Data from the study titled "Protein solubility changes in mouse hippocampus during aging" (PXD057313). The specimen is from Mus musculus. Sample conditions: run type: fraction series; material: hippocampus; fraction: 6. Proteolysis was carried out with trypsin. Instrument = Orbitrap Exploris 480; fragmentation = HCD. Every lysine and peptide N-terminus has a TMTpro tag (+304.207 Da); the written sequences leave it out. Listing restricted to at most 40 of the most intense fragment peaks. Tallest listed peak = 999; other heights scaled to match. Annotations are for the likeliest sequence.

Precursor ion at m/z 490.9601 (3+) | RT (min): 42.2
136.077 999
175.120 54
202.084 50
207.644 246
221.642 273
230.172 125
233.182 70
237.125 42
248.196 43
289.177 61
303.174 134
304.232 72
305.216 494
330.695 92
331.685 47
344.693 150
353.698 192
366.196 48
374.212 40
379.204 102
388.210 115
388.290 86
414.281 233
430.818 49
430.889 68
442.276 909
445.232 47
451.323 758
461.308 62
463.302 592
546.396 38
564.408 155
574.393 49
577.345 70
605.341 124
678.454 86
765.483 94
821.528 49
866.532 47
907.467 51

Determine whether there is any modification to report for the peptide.
Nope.

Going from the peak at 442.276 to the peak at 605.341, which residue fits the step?
The spacing of 163.065 matches tyrosine (Y), whose residue mass is 163.063.

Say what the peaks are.
y1+ at 451.323, y2+ at 564.408, y3+ at 678.454, y4+ at 765.483, y5+ at 866.532, b1+ at 442.276, b1++ at 221.642, b2+ at 605.341, b2++ at 303.174, b3++ at 353.698, b5+ at 907.467, y2-H2O+ at 546.396, b3-H2O++ at 344.693, b4-H2O++ at 388.210, b5-H2O++ at 445.232, a1+ at 414.281, a2+ at 577.345, int. SN at 202.084, imm(Y) at 136.077, cleaved tag at 305.216

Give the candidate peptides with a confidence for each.
#1 HYTSNIK, 99%

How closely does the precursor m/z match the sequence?
The error is +6.6 ppm, given a calculated m/z of 490.9569.